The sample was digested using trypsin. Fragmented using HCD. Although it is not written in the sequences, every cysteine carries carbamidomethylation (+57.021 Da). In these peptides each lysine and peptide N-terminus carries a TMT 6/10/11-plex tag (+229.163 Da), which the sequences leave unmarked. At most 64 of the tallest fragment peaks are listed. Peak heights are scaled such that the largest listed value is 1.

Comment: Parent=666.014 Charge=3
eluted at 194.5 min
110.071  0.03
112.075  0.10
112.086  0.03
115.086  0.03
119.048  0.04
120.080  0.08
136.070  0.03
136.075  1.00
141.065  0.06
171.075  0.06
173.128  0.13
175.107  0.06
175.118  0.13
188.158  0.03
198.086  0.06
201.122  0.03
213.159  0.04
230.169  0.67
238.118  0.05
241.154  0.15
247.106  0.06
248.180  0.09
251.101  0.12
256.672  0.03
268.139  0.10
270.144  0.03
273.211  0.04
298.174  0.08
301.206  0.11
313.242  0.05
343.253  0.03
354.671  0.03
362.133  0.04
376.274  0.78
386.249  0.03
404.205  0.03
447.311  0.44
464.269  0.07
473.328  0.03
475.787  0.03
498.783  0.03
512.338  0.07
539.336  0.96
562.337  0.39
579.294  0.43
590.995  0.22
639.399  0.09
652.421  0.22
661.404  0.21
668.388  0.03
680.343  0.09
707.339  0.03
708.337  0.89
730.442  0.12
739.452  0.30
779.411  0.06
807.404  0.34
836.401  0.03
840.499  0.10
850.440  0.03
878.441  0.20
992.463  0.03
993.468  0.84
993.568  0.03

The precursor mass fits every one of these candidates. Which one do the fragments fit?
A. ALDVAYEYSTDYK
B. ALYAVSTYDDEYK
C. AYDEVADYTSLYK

The answer is C, AYDEVADYTSLYK.

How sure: 99%
Fragment assignments:
  376.274 y1
  539.336 y2
  652.421 y3
  739.452 y4
  840.499 y5
  301.206 b1
  464.269 b2
  579.294 b3
  708.337 b4
  807.404 b5
  878.441 b6
  993.468 b7
  273.211 a1
  680.343 a4
  779.411 a5
  173.128 int(SL-CO)
  201.122 int(SL)
  136.075 imm. Y
  230.169 cleaved tag